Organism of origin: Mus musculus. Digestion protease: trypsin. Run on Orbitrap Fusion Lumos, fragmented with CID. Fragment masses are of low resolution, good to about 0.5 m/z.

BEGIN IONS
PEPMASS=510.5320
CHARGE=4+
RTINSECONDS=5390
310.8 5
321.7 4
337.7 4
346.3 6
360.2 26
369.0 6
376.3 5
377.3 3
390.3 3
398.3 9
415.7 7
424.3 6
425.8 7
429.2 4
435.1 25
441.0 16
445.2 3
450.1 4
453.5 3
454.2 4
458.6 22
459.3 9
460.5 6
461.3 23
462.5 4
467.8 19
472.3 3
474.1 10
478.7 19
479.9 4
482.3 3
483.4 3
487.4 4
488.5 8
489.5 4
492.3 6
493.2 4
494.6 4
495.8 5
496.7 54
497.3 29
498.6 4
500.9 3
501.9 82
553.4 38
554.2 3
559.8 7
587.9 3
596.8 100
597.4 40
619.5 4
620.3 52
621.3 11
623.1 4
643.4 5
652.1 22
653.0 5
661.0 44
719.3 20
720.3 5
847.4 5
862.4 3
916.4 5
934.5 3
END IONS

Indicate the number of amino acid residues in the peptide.
14 residues long.

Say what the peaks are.
376.3 y1, 461.3 y6^2, 496.7 y7^2, 553.4 y8^2, 596.8 y9^2, 398.3 y9^3, 661.0 y10^2, 441.0 y10^3, 474.1 y11^3, 620.3 b3, 719.3 b4, 360.2 b4^2, 847.4 b5, 934.5 b6, 652.1 y10-H2O^2, 621.3 b3 13C, 720.3 b4 13C

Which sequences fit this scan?
(+229.16)-FENVQSLAAAHHEK(+229.16)
Estimated probability: 99%